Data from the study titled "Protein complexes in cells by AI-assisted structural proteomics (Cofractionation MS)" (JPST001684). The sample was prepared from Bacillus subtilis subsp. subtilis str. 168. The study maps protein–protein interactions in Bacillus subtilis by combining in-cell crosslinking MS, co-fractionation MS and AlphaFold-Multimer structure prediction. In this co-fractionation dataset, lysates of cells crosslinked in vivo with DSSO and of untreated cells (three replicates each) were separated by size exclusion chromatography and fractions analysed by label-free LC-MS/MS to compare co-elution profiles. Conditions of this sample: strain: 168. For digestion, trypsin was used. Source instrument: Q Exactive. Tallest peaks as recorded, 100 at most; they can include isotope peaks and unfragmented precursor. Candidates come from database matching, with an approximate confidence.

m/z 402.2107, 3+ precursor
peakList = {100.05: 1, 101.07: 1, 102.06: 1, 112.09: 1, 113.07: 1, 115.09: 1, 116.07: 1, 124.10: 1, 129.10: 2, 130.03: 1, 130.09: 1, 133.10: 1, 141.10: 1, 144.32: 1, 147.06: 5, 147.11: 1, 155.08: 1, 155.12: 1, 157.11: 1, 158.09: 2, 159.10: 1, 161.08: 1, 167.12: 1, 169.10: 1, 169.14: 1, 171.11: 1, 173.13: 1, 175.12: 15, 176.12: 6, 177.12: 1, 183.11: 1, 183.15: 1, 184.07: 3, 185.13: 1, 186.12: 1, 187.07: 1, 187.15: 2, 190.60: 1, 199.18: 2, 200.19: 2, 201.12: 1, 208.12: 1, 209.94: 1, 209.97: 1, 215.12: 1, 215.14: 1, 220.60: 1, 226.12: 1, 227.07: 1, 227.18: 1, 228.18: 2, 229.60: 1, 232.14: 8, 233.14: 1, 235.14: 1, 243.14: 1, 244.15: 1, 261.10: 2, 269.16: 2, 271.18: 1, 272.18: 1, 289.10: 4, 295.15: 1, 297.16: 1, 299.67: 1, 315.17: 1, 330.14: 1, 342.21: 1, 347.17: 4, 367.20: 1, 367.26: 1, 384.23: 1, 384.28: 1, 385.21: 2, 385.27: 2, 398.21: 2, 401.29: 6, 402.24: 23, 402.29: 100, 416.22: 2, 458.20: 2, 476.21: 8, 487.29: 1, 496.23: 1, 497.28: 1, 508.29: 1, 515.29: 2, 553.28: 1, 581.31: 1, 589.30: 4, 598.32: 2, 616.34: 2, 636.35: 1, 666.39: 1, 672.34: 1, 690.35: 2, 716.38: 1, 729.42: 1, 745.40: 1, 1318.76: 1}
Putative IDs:
  KGETVTLEDGR [0.99]
Backbone bonds with an ion: 9 of 10
From protein: Ribonuclease Z (rnz, P54548)
Location: 179-189
Taxon: Bacillus subtilis
Neutral mass: 1203.610 Da
Peak annotations: 175.12 (y1), 232.14 (y2), 347.17 (y3), 476.21 (y4), 589.30 (y5), 295.15 (y5 2+), 690.35 (y6), 186.12 (b2), 315.17 (b3), 416.22 (b4), 515.29 (b5), 616.34 (b6), 729.42 (b7), 157.11 (y1-H2O), 158.09 (y1-NH3), 215.12 (y2-NH3), 330.14 (y3-NH3), 458.20 (y4-H2O), 229.60 (y4-H2O 2+), 672.34 (y6-H2O), 169.10 (b2-NH3), 297.16 (b3-H2O), 398.21 (b4-H2O), 497.28 (b5-H2O), 598.32 (b6-H2O), 299.67 (b6-H2O 2+), 487.29 (a5), 173.13 (TV-CO internal), 183.11 (TV-H2O internal), 187.07 (GE internal), 187.15 (TL-CO internal), 201.12 (TV internal), 215.14 (TL internal), 243.14 (LE internal), 102.06 (imm. E), 112.09 (imm. R-NH3), 159.10 (y1-NH3 M+1), 233.14 (y2 M+1)